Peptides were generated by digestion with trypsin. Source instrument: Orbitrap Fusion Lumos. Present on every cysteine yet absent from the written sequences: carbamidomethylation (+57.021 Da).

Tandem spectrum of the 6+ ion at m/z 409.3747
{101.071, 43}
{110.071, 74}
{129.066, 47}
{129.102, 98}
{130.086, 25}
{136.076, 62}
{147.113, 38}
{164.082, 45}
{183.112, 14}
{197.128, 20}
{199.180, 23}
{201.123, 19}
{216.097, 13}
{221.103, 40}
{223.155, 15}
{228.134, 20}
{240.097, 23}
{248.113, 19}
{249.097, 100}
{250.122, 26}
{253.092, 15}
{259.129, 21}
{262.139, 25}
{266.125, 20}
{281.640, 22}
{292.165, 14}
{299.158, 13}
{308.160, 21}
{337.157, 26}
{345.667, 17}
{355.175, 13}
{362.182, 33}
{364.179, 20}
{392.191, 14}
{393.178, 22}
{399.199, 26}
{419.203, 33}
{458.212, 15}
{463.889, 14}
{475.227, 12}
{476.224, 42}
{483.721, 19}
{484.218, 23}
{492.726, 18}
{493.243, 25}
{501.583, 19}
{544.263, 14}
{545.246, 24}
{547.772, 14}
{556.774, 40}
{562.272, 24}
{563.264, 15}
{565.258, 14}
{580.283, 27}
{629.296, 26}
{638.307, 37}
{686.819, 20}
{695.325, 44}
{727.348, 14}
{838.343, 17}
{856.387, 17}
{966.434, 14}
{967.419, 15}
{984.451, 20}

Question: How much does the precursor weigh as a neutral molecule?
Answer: Applying (m/z − 1.00728) × 6 yields 2450.205 Da.

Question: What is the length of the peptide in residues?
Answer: The peptide is 21 residues long.

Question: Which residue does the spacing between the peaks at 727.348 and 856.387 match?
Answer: The gap equals 129.039 and corresponds to glutamate (E), which has a residue mass of 129.043.

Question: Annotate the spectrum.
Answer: 147.113 -> y1+ +K, 262.139 -> y2+ +D, 399.199 -> y3+ +H, 727.348 -> y6+ +GRD, 364.179 -> y6++, 856.387 -> y7+ +E, 984.451 -> y8+ +Q, 492.726 -> y8++, 556.774 -> y9++ +K, 638.307 -> y10++ +Y, 695.325 -> y11++ +N, 463.889 -> y11+++, 501.583 -> y12+++ +L, 266.125 -> b2+ +QH, 580.283 -> b6+, 129.102 -> y1-H2O+, 130.086 -> y1-NH3+, 355.175 -> y6-H2O++, 966.434 -> y8-H2O+, 967.419 -> y8-NH3+, 483.721 -> y8-H2O++, 484.218 -> y8-NH3++, 547.772 -> y9-H2O++, 629.296 -> y10-H2O++, 686.819 -> y11-NH3++, 248.113 -> b2-H2O+, 249.097 -> b2-NH3+, 362.182 -> b3-NH3+, 419.203 -> b4-NH3+, 476.224 -> b5-NH3+, 562.272 -> b6-H2O+, 281.640 -> b6-H2O++, 345.667 -> b7-H2O++, 101.071 -> a1+, 216.097 -> SQ internal, 228.134 -> LN internal, 253.092 -> DH internal, 292.165 -> YK internal, 110.071 -> Imm-H, 136.076 -> Imm-Y

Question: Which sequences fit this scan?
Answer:
- QHLGGSQQLLNYKQEGRDHDK [secure]

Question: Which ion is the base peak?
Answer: m/z 249.097: b2-NH3+, the first 2 residues (QH), charge 1+ after loss of ammonia.

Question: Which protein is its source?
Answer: Semenogelin-2 (SEMG2, Q02383), residues 98 to 118.

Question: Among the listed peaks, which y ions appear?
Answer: y1, y2, y3, y6, y7, y8, y9, y10, y11 and y12.

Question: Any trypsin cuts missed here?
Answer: 2, namely after K13 and R17.